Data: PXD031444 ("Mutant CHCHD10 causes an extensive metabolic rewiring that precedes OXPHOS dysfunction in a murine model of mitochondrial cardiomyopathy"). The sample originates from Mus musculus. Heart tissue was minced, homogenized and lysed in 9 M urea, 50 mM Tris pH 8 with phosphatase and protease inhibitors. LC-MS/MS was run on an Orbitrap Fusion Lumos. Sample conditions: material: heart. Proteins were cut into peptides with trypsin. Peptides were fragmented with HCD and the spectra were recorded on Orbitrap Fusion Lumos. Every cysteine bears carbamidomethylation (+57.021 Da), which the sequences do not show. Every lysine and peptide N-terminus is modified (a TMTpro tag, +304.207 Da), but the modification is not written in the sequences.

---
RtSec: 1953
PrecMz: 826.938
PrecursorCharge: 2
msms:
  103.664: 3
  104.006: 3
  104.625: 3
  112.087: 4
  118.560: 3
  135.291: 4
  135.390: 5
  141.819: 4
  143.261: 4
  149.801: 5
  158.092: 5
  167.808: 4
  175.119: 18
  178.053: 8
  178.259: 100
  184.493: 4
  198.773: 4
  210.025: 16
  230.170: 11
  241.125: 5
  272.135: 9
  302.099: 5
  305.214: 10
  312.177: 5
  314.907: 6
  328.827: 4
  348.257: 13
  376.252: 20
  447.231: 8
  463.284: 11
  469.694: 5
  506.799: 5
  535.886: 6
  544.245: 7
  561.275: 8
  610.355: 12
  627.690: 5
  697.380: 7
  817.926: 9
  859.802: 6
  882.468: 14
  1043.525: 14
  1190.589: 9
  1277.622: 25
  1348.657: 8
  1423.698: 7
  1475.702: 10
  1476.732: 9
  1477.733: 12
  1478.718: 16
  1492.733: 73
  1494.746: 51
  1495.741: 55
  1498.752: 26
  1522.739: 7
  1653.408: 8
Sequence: ASFSQGPINSANR 0.99
Modified residues: only the fixed ones | Elemental formula: C64[13C]7H114N20[15N]2O23 | Monoisotopic mass: 1651.8603 Da | Intensity explained: 28% | Bonds covered: 8 of 12 | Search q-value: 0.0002 | From protein: Acyl-protein thioesterase 1 (Lypla1, P97823) | Protein positions: 150-162 | Species: Mus musculus | Neutral mass: 1651.861 Da | Stretches of unproven order: Q5-G6, P7-I8, S10-N12
Peak assignments: y1 175.119; y4 447.231; y5 561.275; y10 1043.525; y11 1190.589; y12 1277.622; b1 376.252; b2 463.284; b3 610.355; b4 697.380; b6 882.468; y1-NH3 158.092; y2-NH3 272.135; y5-NH3 544.245; a1 348.257; prec-H2O^2 817.926; imm R-NH3 112.087; whole tag 305.214